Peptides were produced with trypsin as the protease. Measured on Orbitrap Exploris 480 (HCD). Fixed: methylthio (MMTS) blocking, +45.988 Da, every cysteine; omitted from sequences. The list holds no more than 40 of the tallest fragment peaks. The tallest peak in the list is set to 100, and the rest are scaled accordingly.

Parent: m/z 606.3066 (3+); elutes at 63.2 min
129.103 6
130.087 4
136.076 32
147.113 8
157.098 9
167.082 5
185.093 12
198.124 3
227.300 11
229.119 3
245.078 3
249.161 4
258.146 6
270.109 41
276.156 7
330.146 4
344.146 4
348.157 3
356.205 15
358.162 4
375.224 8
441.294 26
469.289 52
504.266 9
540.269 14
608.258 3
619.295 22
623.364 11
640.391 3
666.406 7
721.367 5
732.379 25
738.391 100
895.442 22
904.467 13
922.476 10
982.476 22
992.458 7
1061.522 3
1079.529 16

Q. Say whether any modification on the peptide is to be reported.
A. No, none.

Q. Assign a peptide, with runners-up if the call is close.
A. RAQLPGDPSYIDEVEK
Probability: 0.99

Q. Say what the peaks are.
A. 129.103 y1-H2O | 130.087 y1-NH3 | 136.076 immonium Y | 147.113 y1 | 157.098 PS-CO internal | 167.082 PS-H2O internal | 185.093 PS internal | 229.119 ID internal | 245.078 DE internal | 258.146 y2-H2O | 270.109 PGD internal | 276.156 y2 | 330.146 PSY-H2O internal | 344.146 DEV internal | 348.157 PSY internal | 356.205 b3 | 358.162 IDE internal | 375.224 y3 | 441.294 a4 | 469.289 b4 | 504.266 y4 | 540.269 y9++ | 619.295 y5 | 623.364 b6 | 721.367 b7-NH3 | 732.379 y6 | 738.391 b7 | 895.442 y7 | 904.467 b9-H2O | 922.476 b9 | 982.476 y8 | 1061.522 y9-H2O | 1079.529 y9

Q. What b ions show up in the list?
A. b3, b4, b6, b7 and b9.